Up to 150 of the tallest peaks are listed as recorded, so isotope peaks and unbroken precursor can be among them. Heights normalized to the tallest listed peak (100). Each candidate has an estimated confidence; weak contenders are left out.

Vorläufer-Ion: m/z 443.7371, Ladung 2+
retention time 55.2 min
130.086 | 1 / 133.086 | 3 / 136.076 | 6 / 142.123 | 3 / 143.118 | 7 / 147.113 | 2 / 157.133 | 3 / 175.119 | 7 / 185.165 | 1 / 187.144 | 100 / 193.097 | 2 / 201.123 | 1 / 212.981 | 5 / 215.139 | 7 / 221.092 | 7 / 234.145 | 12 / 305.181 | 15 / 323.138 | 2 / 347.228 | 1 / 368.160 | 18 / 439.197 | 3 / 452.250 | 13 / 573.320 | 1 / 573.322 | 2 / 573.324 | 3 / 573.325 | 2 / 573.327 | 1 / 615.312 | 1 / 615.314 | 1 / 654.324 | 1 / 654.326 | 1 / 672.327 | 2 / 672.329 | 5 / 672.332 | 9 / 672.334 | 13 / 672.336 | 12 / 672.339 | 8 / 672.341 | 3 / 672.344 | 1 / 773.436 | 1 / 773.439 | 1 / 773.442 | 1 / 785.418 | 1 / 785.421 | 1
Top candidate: TLGYFASK (high)
Chemical formula: C42H63N9O12
Calculated monoisotopic mass: 885.4596 Da
Error: +0.0 ppm
Cleavages seen: 7 of 7
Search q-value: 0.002
Order taken from the database: none
Matched peaks: 147.113 -> y1, 234.145 -> y2, 305.181 -> y3, 452.250 -> y4, 615.312 -> y5, 672.334 -> y6, 785.418 -> y7, 215.139 -> b2, 130.086 -> y1-NH3, 654.324 -> y6-H2O, 187.144 -> a2, 193.097 -> internal GY-CO, 221.092 -> internal GY, 368.160 -> internal GYF, 439.197 -> internal GYFA, 136.076 -> imm(Y)

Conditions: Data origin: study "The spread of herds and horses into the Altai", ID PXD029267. The sample: organism: Homo sapiens; material: dental calculus (ancient). The protein sample was treated with trypsin for digestion. Acquired on Q Exactive HF.